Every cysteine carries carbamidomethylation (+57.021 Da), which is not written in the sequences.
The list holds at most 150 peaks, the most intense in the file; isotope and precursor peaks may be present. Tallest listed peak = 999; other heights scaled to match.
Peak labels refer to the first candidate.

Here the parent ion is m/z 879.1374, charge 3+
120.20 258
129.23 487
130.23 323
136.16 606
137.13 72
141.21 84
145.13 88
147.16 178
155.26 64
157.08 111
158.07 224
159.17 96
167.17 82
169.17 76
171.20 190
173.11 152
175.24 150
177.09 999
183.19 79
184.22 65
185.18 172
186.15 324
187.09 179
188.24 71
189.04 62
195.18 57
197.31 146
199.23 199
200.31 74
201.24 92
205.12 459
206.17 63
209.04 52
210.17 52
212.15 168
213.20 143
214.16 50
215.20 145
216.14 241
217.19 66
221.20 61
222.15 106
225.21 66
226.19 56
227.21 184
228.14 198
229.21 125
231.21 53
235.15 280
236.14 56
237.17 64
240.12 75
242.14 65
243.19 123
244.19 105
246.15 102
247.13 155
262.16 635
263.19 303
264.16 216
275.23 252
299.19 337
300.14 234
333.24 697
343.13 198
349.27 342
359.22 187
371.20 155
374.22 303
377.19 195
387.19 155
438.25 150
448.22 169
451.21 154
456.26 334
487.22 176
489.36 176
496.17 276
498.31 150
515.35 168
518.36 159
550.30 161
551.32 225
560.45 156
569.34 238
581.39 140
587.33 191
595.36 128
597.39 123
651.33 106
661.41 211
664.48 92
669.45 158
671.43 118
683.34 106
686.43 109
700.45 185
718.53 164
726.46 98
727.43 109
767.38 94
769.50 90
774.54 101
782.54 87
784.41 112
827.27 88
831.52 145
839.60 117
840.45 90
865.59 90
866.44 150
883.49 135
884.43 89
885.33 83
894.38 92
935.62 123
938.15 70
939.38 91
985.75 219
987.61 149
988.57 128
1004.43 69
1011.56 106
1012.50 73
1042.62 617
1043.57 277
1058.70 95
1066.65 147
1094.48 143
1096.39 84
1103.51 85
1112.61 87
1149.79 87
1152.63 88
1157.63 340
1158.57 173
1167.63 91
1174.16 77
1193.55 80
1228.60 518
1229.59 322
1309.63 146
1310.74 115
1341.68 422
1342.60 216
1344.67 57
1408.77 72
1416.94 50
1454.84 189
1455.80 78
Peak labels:
120.20,imm(F)
129.23,y1-H2O
136.16,imm(Y)
147.16,y1
177.09,a2
205.12,b2
275.23,y2
333.24,b3
374.22,y3
489.36,y4
496.17,b4
560.45,y5
595.36,b5
661.41,y6
671.43,y13++
774.54,y7
784.41,y15++
985.75,y9
1042.62,y10
1043.57,y10 isotope
1157.63,y11
1158.57,y11 isotope
1228.60,y12
1229.59,y12 isotope
1341.68,y13
1342.60,y13 isotope
1454.84,y14
1455.80,y14 isotope
Call: GFQYVLDGSTLLLADGPNITADVKK
P(correct): 99%
Monoisotopic mass: 2634.3905 Da
Matched intensity: 35%
Backbone bonds with an ion: 18 of 24
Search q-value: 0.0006
Neutral mass: 2634.390 Da
Order taken from the database: G1-F2, L6-T10, P17-N18

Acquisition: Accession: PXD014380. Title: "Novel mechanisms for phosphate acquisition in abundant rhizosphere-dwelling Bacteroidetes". Taxonomy: Flavobacterium sp. 316. Recorded for this sample: strain: DSM2064 (UW101); treatment: phosphate deplete; dose: 50 µM KH2PO4; medium: Minimal A medium with glucose. Enzyme: trypsin. Data acquired on Orbitrap Fusion ETD. The fragment scans are low resolution (about ±0.5 m/z).